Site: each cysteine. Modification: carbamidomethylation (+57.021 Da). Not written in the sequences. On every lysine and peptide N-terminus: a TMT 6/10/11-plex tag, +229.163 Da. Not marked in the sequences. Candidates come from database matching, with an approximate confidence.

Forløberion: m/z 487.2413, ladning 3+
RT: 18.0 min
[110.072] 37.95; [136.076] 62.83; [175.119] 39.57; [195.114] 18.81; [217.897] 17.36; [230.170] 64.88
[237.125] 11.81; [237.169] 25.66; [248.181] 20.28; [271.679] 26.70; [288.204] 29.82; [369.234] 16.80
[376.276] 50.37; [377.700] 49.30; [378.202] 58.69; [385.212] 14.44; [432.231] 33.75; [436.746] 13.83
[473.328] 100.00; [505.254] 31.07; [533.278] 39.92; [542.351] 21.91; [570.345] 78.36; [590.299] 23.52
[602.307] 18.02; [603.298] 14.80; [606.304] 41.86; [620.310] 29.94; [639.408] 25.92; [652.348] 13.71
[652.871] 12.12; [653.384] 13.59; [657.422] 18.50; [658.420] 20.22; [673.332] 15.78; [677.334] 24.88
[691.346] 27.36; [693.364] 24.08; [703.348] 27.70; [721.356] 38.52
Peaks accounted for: immonium Y at 136.076; y1 at 175.119; cleaved tag at 230.170; b2 at 432.231; y4 at 505.254; b3 at 533.278; b4 at 590.299; y5 at 606.304; b5-18 at 673.332; b5 at 691.346
Sequences that fit:
#1 DSTGTYTCVAR, 99%
Modified residues: only the fixed ones; Mass error: +3.1 ppm; Bond coverage: 7 of 10; Order not fixed by the main ion series: D1-S2, C8-A10

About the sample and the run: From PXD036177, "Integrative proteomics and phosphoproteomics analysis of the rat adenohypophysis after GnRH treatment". The sample was obtained from Rattus norvegicus. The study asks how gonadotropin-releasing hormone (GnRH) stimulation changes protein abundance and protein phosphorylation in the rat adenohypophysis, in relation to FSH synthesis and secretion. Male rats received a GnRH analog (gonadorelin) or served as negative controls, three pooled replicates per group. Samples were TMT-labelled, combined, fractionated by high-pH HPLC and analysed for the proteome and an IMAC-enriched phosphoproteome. Conditions of this sample: material: adenohypophysis; multiplexed conditions: negative control and GnRH (gonadorelin) treated. Protein digestion was performed with trypsin. Instrument used: Q Exactive HF. Fragmentation used: HCD.